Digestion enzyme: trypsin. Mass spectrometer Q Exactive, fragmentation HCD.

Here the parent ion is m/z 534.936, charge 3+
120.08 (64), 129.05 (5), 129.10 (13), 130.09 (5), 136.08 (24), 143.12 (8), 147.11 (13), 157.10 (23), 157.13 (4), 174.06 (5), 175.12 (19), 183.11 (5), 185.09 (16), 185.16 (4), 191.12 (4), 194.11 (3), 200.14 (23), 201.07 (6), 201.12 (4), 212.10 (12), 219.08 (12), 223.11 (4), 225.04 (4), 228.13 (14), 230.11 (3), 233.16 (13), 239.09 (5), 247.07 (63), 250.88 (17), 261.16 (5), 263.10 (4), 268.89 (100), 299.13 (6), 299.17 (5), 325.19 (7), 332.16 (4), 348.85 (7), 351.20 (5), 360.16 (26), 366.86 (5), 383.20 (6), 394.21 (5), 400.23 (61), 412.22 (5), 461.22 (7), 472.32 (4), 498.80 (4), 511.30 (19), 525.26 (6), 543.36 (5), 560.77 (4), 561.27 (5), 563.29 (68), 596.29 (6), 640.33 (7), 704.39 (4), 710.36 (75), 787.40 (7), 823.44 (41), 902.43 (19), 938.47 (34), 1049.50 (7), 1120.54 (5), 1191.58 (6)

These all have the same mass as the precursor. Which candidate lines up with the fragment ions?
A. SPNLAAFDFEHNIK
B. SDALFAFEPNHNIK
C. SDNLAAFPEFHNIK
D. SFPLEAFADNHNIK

(A)
Matches (b and y ions) = 15 for A, 2 for B, 4 for C and 3 for D.

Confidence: very strong, 99%
Explained peaks:
120.08 → F immonium
129.10 → y1-H2O
130.09 → y1-NH3
147.11 → y1
157.10 → a2
185.09 → b2
299.13 → b3
299.17 → int NLA
325.19 → int PNL
394.21 → y6²⁺
412.22 → b4
511.30 → y4
525.26 → y8²⁺
560.77 → y9²⁺
561.27 → y9²⁺ isotope
596.29 → y10²⁺
640.33 → y5
787.40 → y6
902.43 → y7
1049.50 → y8
1120.54 → y9
1191.58 → y10